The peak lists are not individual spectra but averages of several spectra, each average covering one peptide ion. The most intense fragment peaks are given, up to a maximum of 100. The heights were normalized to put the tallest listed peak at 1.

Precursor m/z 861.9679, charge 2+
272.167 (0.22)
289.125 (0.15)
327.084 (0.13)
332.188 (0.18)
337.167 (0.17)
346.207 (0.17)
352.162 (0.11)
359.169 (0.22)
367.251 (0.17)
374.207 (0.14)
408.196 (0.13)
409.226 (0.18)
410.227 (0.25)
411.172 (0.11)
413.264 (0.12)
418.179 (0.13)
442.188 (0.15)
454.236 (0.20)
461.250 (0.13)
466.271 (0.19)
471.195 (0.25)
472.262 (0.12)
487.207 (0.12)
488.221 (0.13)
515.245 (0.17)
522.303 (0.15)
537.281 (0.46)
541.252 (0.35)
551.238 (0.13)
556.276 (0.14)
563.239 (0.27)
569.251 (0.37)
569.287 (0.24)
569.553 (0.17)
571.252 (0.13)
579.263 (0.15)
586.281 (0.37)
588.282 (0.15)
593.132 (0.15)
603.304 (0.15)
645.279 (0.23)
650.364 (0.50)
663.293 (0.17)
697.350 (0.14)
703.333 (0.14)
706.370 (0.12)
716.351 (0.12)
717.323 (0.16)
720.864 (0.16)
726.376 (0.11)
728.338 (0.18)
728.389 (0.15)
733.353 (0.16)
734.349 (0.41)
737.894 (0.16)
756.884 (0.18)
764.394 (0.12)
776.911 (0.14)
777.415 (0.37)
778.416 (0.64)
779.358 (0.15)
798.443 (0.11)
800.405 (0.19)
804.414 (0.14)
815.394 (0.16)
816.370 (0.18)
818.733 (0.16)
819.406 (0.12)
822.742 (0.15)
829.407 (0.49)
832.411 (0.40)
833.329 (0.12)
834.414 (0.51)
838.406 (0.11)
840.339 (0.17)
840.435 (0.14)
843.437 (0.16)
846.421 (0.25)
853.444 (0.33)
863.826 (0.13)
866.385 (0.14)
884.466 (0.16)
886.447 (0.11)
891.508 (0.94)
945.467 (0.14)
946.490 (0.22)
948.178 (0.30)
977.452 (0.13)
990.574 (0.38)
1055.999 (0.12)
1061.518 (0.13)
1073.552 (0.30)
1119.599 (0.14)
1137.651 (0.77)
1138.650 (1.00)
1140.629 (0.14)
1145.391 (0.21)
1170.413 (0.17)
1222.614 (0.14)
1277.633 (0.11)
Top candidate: VASDNVFVIQIQHPR 0.99
Calculated monoisotopic mass: 1721.9213 Da
Bond coverage: 10 of 14
Stretches of unproven order: V1-A2, S3-N5, P14-R15
Matched peaks:
  272.167 y2+
  409.226 y3+
  537.281 y4+
  650.364 y5+
  778.416 y6+
  891.508 y7+
  990.574 y8+
  1137.651 y9+
  776.911 y13++
  487.207 b5+
  586.281 b6+
  733.353 b7+
  832.411 b8+
  945.467 b9+
  1073.552 b10+
  726.376 b13++
  569.251 b6-NH3+
  815.394 b8-NH3+
  804.414 a8+
  853.444 precursor-NH3++
  346.207 internal-VFV
  1138.650 y9+ isotope

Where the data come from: The sample analysed here came from Zea mays. Fragmentation technique: CID.